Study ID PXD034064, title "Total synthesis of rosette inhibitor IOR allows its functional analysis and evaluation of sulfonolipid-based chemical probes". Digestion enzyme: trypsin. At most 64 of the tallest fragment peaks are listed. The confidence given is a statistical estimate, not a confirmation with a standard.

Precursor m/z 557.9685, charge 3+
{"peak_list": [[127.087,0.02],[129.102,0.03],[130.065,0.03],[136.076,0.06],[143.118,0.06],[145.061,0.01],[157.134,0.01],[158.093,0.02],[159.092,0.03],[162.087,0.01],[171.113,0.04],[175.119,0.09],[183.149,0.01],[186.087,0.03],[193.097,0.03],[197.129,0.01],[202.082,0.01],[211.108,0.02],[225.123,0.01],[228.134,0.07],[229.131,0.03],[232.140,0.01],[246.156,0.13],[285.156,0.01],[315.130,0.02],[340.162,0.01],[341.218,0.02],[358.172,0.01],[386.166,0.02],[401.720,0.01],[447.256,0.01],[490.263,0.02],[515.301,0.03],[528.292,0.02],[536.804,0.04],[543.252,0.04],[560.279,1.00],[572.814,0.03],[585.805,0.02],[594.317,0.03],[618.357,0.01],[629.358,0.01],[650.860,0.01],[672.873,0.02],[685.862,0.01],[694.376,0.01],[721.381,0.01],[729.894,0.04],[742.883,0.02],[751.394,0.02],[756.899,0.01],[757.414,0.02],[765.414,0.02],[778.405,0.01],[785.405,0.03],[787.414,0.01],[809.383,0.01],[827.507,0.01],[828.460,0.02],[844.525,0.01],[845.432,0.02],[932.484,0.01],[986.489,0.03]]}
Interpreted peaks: imm Y at 136.076; a(2) at 143.118; y(1)-NH3 at 158.093; b(2) at 171.113; y(1) at 175.119; b(3) at 285.156; y(6)++ at 401.720; y(8)-NH3++ at 528.292; y(8)++ at 536.804; y(9)-NH3++ at 585.805; y(9)++ at 594.317; y(10)++ at 650.860; y(11)-NH3++ at 685.862; y(11)++ at 694.376; y(12)-NH3++ at 742.883; y(12)++ at 751.394; y(13)-NH3++ at 778.405; y(6)-NH3 at 785.405
Proposed peptide: VANSIDVK(carb)PNRPYR - 0.85
PTMs: carbamylation on K8
Molecular formula: C72H118N24O22
Intensity explained: 21%
Backbone bonds with an ion: 7 of 13
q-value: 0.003
From protein: Uncharacterized protein (PTSG_10906, F2URC4)
Residues: 214-227
Taxon: Salpingoeca rosetta
Neutral mass: 1670.884 Da
Order not fixed by the main ion series: V1-A2, V7-K8, P9-Y13